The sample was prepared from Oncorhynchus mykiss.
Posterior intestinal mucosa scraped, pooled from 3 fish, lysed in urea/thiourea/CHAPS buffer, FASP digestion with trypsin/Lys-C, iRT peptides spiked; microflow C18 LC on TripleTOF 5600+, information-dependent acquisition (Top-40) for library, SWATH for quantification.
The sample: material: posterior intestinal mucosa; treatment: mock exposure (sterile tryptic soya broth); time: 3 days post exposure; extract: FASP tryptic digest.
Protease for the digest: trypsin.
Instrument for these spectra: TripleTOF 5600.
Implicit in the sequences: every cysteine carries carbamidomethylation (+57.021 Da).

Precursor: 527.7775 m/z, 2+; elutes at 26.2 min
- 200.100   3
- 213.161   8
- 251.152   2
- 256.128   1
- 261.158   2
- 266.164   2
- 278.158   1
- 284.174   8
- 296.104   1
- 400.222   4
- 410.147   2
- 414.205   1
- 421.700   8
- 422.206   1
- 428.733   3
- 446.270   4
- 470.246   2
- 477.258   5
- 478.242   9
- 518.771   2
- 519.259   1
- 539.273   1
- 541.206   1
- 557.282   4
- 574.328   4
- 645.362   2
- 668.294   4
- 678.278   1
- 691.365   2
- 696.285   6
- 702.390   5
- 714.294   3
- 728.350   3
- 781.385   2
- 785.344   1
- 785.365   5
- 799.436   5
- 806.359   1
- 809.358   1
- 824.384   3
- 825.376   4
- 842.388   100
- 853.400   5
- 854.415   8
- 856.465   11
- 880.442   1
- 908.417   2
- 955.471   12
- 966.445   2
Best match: VLGGGNSWHK
Confidence: near certain
Modifications: none; Calculated mass: 1053.5356 Da; Intensity explained: 63%; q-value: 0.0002; Order taken from the database: G5-N6, H9-K10
What each peak is: 213.16 b2; 284.17 y2; 421.70 y8++; 470.25 y3; 478.24 y9++; 518.77 p-H2O++; 519.26 p-NH3++; 539.27 y4-H2O; 557.28 y4; 728.35 y6; 785.37 y7; 824.38 y8-H2O; 825.38 y8-NH3; 842.39 y8; 955.47 y9